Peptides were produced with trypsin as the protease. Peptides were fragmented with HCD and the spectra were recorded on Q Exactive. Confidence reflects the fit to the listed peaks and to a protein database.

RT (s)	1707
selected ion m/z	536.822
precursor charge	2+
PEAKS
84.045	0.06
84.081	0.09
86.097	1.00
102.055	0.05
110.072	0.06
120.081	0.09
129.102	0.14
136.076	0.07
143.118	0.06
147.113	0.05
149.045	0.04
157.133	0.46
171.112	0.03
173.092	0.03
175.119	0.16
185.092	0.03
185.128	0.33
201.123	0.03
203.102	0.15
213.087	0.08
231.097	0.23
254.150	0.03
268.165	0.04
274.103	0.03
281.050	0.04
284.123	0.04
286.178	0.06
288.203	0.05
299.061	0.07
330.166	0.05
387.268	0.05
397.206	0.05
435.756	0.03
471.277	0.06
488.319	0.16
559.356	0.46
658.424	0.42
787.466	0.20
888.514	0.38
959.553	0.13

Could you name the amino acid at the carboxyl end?
Arginine (R).

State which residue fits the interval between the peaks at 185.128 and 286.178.
Spacing 101.050 -> threonine (T), residue mass 101.048.

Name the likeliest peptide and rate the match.
LATEVATVLR
Probability: 0.99
Other candidates: -

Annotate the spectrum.
84.045 is Imm-E-H2O | 86.097 is Imm-L/I | 102.055 is Imm-E | 143.118 is internal VA-CO | 157.133 is a2+ | 171.112 is internal VA | 173.092 is internal AT | 175.119 is y1+ | 185.128 is b2+ | 201.123 is internal TV | 203.102 is internal TE-CO | 213.087 is internal TE-H2O | 231.097 is internal TE | 268.165 is b3-H2O+ | 286.178 is b3+ | 288.203 is y2+ | 330.166 is internal TEV | 387.268 is y3+ | 397.206 is b4-H2O+ | 435.756 is y8-H2O++ | 471.277 is y9-H2O++ | 488.319 is y4+ | 559.356 is y5+ | 658.424 is y6+ | 787.466 is y7+ | 888.514 is y8+ | 959.553 is y9+

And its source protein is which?
Large ribosomal subunit protein uL13 (rplM, E6MHJ1, Pseudoramibacter alactolyticus), residues 31 to 40.

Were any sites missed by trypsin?
Zero missed sites.

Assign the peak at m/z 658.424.
Peak m/z 658.424 -> y6+: the last 6 residues (VATVLR), charge 1+.

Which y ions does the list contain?
y1, y2, y3, y4, y5, y6, y7, y8 and y9.